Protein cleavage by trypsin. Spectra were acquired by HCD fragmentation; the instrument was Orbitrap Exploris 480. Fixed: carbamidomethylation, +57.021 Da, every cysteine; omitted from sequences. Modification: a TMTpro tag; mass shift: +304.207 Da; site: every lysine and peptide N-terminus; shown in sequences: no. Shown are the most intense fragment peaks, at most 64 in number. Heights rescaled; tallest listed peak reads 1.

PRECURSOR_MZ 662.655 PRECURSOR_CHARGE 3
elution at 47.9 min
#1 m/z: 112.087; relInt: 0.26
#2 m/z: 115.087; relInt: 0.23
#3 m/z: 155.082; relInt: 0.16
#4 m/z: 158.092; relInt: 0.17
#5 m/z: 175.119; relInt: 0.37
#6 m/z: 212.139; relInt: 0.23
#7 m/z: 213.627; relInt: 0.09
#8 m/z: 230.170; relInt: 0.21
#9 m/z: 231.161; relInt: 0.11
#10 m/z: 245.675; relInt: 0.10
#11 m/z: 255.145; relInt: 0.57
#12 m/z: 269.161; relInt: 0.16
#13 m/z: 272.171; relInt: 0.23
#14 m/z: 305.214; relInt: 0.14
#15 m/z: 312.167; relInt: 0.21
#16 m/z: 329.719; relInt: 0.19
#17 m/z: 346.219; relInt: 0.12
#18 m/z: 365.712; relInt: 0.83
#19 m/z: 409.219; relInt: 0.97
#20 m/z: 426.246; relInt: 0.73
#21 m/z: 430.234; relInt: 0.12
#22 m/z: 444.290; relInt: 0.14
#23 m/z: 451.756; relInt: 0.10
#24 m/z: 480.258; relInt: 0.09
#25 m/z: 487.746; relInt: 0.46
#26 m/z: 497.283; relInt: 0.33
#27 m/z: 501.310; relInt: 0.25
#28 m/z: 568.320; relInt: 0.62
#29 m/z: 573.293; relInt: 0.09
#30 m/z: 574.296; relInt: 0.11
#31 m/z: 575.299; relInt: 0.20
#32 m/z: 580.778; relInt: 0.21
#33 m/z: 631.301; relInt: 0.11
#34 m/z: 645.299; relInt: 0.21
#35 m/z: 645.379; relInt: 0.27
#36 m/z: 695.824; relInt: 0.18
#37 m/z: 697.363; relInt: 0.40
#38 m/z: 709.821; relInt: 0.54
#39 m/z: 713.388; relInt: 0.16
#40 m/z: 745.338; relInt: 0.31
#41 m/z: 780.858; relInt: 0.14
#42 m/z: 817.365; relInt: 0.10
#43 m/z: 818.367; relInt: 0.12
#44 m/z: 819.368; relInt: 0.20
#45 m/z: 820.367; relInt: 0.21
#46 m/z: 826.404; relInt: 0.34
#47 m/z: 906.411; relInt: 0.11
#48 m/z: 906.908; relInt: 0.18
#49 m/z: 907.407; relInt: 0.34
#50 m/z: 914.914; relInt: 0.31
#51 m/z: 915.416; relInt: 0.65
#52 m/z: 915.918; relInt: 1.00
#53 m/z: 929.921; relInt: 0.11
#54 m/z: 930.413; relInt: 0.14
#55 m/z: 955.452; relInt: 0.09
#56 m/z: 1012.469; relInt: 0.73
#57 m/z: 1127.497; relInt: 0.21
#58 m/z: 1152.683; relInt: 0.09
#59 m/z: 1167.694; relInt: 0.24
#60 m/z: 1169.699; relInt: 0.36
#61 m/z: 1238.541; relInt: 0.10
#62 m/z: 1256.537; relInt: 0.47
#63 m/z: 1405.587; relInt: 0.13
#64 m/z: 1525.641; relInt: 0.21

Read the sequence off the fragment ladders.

The precursor appears at m/z 662.655 with charge 3+; its neutral mass is 1984.943 Da.

In the y series, reading runs from the C-terminus and begins at water plus a proton (19.018):
y1 175.119: +156.101 = R
y2 272.171: +97.052 = P
y4 426.246: +154.075 = possibly G + P (order not shown)
y5 497.283: +71.037 = A
y6 568.320: +71.037 = A
y7 697.363: +129.043 = E
y8 826.404: +129.041 = E
y9 955.452: +129.048 = E
y10 1012.469: +57.017 = G
y11 1127.497: +115.028 = D
y12 1256.537: +129.040 = E
y(n) 1525.641: +269.104 = a stretch of undetermined residues
From the last y ion to the intact peptide (MH+): 460.31 = R with the terminal +304.21

Together the steps give R(269.104 Da)EDGEEEAA(154.075 Da)PR, with each open stretch written as its mass.

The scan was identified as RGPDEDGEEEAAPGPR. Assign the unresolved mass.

The gap of 269.104 is GPD, calculated 269.101.
The gap of 154.075 is PG, calculated 154.074.
Peptide mass: 1984.941 Da (calculated).

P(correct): 99%
Peak identities: 112.087 = imm(R-NH3); 155.082 = internal-GP; 158.092 = y(1)-NH3; 175.119 = y(1); 213.627 = y(4)++; 231.161 = b(1)++; 255.145 = y(2)-NH3; 272.171 = y(2); 305.214 = tag ion; 312.167 = y(3)-NH3; 365.712 = b(4)++; 409.219 = y(4)-NH3; 426.246 = y(4); 430.234 = b(5)++; 480.258 = y(5)-NH3; 487.746 = b(6)++; 497.283 = y(5); 501.310 = b(2)-NH3; 568.320 = y(6); 580.778 = b(8)++; 645.299 = b(9)++; 697.363 = y(7); 709.821 = b(10)++; 713.388 = b(4)-NH3; 745.338 = b(11)++; 780.858 = b(12)++; 826.404 = y(8); 955.452 = y(9); 1012.469 = y(10); 1127.497 = y(11); 1256.537 = y(12); 1525.641 = y(15)